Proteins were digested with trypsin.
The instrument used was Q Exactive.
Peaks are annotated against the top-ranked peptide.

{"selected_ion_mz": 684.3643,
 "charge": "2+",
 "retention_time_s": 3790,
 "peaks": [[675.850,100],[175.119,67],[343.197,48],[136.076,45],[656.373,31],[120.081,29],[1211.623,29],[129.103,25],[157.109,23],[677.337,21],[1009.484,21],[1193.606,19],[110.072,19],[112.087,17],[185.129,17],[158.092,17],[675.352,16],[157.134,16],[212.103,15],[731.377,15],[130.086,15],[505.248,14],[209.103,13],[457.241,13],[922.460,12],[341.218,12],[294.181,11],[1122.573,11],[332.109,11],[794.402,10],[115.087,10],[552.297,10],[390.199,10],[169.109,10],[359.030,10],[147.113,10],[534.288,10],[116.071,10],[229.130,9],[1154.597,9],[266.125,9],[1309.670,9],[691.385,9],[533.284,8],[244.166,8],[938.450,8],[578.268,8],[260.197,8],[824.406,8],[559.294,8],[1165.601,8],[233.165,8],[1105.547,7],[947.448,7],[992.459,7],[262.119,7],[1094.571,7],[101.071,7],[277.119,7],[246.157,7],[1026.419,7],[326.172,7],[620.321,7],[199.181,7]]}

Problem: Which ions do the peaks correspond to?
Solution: 175.119 [y1 +R], 246.157 [y2 +A], 691.385 [y6], 1154.597 [y10], 1211.623 [y11 +G], 578.268 [b5], 677.337 [b6 +V], 824.406 [b7 +F], 938.450 [b8 +N], 1009.484 [b9 +A], 505.248 [b9^2+], 1122.573 [b10 +L], 1193.606 [b11 +A], 157.109 [y1-H2O], 158.092 [y1-NH3], 229.130 [y2-NH3], 992.459 [b9-NH3], 1105.547 [b10-NH3], 1094.571 [a10], 675.352 [precursor-H2O^2+], 675.850 [precursor-NH3^2+], 157.134 [int. AL-CO], 185.129 [int. AL], 262.119 [int. FN], 112.087 [imm(R-NH3)], 120.081 [imm(F)], 136.076 [imm(Y)]

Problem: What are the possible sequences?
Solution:
  RGYSNVFNALAR | 0.99

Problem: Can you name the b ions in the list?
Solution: b5, b6, b7, b8, b9, b10 and b11.